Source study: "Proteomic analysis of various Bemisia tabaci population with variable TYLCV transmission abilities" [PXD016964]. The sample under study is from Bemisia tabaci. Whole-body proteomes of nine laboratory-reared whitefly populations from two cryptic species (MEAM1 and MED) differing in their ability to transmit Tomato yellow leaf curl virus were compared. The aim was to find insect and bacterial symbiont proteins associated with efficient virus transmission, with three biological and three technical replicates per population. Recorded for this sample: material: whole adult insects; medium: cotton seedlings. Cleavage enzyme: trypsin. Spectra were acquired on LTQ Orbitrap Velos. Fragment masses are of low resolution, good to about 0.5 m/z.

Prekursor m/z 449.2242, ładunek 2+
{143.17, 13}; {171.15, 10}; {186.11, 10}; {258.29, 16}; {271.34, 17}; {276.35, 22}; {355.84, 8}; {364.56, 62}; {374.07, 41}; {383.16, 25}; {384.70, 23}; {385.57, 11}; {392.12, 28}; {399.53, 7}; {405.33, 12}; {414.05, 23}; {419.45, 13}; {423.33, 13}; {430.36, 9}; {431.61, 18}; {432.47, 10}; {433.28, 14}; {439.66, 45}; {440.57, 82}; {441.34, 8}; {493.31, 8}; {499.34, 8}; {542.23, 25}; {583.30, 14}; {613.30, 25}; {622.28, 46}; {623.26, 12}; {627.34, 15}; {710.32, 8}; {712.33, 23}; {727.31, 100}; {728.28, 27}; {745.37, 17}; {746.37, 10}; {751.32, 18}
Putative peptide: AVNAHEEK - 99%
Modifications: none
Molecular formula: C37H60N12O14
Monoisotopic mass: 896.4352 Da
Share of listed intensity explained: 49%
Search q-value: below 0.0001
Order taken from the database: A1-V2
Explained peaks:
{143.17, 13} a2; {171.15, 10} b2; {186.11, 10} ?; {258.29, 16} ?; {271.34, 17} ?; {276.35, 22} ?; {355.84, 8} ?; {364.56, 62} y6²⁺; {374.07, 41} ?; {383.16, 25} ?; {384.70, 23} ?; {385.57, 11} ?; {392.12, 28} ?; {399.53, 7} ?; {405.33, 12} ?; {414.05, 23} ?; {419.45, 13} ?; {423.33, 13} ?; {430.36, 9} ?; {431.61, 18} ?; {432.47, 10} ?; {433.28, 14} ?; {439.66, 45} ?; {440.57, 82} p-H2O²⁺; {441.34, 8} ?; {493.31, 8} b5; {499.34, 8} ?; {542.23, 25} y4; {583.30, 14} ?; {613.30, 25} y5; {622.28, 46} b6; {623.26, 12} b6 13C; {627.34, 15} ?; {710.32, 8} y6-NH3; {712.33, 23} ?; {727.31, 100} y6; {728.28, 27} y6 13C; {745.37, 17} ?; {746.37, 10} ?; {751.32, 18} b7